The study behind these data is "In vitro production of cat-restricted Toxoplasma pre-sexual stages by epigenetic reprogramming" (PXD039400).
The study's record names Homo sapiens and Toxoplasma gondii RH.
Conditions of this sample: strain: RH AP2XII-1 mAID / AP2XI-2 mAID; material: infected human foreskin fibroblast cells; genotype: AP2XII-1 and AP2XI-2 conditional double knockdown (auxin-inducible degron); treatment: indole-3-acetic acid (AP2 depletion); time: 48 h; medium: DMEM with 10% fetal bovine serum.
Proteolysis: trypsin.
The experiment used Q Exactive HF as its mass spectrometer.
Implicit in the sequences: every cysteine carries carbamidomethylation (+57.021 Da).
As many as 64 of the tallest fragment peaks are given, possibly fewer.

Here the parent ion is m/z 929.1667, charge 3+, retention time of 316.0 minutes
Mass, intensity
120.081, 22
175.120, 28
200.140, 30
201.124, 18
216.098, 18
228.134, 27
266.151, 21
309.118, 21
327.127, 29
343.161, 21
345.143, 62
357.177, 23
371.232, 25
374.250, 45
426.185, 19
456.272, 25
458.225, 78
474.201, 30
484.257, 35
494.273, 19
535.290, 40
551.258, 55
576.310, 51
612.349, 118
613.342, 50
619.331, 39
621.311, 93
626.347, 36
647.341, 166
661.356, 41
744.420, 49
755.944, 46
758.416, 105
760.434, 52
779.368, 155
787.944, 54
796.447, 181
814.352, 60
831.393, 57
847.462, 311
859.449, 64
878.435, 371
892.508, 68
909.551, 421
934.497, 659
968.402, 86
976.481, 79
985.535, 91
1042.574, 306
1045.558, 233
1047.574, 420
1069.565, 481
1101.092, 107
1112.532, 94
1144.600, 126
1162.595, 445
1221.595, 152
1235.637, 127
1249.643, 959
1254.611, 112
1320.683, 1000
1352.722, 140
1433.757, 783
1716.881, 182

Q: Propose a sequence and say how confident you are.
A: {"[Acetyl]-SSQLKPIICPSVLASDLSSLASDAKR": "99%"}

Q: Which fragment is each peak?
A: [(175.120, "y_1+ +R"), (374.250, "y_3+ +AK"), (576.310, "y_5+ +SD"), (647.341, "y_6+ +A"), (760.434, "y_7+ +L"), (847.462, "y_8+ +S"), (934.497, "y_9+ +S"), (1047.574, "y_10+ +L"), (1162.595, "y_11+ +D"), (1249.643, "y_12+ +S"), (1320.683, "y_13+ +A"), (1433.757, "y_14+ +L"), (1716.881, "y_17+ +PSV"), (345.143, "b_3+ +[Acetyl]-SSQ"), (458.225, "b_4+ +L"), (796.447, "b_7+ +KPI"), (909.551, "b_8+ +I"), (1069.565, "b_9+ +C"), (535.290, "b_9++"), (1352.722, "b_12+ +PSV"), (1144.600, "y_11-H2O+"), (758.416, "y_15-NH3++"), (327.127, "b_3-H2O+"), (892.508, "b_8-NH3+"), (1235.637, "b_11-H2O+"), (200.140, "AK internal"), (201.124, "LS internal"), (216.098, "SQ internal"), (371.232, "SVLA internal"), (484.257, "PIIC internal")]